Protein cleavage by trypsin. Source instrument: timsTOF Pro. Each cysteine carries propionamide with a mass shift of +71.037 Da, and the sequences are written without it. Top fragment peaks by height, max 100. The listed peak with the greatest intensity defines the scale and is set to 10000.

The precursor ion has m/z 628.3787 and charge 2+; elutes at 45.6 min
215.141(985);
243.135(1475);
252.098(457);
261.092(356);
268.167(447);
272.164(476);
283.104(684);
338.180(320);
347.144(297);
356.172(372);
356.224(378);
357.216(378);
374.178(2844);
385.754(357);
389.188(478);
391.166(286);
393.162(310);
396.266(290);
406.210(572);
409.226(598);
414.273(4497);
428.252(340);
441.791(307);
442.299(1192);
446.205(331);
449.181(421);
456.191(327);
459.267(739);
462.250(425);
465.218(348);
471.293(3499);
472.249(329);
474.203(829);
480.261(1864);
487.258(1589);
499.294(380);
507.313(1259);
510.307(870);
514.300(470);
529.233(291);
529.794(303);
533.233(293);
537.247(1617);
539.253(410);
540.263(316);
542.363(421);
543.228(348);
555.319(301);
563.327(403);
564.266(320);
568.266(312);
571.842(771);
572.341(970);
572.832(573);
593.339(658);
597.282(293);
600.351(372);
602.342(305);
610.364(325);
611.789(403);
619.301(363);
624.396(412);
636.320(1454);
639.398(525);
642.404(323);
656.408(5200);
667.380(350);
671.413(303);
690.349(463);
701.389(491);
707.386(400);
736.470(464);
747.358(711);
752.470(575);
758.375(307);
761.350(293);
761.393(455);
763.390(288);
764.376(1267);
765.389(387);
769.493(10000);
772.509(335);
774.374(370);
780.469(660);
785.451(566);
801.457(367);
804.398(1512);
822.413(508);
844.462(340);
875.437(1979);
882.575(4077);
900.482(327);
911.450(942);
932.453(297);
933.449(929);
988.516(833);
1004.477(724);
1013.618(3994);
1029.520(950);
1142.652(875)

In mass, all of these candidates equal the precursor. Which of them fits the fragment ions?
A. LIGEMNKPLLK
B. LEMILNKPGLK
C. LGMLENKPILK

LEMILNKPGLK (B).

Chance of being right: 99%
Annotation:
a2: 215.141
b2: 243.135
internal EM: 261.092
internal PGL: 268.167
b3: 374.178
y4: 414.273
y8^2+: 441.791
a4: 459.267
b4: 487.258
y9^2+: 507.313
y5: 542.363
b10^2+: 555.319
y10-NH3^2+: 563.327
y10^2+: 571.842
y10^2+ isotope: 572.341
b5: 600.351
y6: 656.408
y7-NH3: 752.470
y7: 769.493
y8: 882.575
y9: 1013.618
y10: 1142.652